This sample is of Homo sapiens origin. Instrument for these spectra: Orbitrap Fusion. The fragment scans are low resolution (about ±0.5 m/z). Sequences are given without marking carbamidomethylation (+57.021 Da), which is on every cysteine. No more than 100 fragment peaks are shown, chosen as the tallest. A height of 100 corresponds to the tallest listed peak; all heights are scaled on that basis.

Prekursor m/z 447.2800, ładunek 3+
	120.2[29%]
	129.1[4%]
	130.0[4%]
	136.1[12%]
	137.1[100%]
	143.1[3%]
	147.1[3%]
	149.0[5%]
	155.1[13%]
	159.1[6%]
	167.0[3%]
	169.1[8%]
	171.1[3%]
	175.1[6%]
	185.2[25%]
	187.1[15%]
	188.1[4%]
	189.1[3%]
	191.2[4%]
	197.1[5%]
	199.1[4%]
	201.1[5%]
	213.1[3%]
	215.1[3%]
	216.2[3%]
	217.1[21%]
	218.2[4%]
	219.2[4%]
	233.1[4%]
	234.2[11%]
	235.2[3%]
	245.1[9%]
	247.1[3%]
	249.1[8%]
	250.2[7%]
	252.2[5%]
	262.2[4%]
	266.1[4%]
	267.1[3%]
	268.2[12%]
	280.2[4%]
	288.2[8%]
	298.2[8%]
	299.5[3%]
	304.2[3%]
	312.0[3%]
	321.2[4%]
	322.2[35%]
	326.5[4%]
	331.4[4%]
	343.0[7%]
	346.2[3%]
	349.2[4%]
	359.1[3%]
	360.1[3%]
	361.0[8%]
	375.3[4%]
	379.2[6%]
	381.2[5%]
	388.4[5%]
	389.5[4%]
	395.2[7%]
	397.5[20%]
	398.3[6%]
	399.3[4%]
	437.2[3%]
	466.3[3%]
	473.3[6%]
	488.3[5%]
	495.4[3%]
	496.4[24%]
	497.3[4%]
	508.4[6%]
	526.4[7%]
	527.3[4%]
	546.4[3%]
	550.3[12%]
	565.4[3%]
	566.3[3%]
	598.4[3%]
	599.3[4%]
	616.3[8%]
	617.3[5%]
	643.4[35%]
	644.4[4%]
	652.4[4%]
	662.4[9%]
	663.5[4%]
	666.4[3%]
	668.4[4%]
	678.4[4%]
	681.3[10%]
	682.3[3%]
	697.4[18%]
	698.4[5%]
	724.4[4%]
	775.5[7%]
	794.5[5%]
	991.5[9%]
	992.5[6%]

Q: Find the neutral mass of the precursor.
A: First m/z − 1.00728, then × 3: 1338.818 Da.

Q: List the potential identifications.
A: LK[Label:13C(6)15N(2)]VSELK[Label:13C(6)15N(2)]EELK[Label:13C(6)15N(2)]
How sure: 99%

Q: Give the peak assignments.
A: y1-H2O (137.1); y1 (155.1); b2-NH3 (233.1); y2 (268.2); b3 (349.2); y8 2+ (496.4); y4 (526.4); b5 (565.4); y5 (662.4); y5 isotope (663.5); b6 (678.4); y6 (775.5); y8 (991.5); y8 isotope (992.5)

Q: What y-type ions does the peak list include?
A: y1, y2, y4, y5, y6 and y8.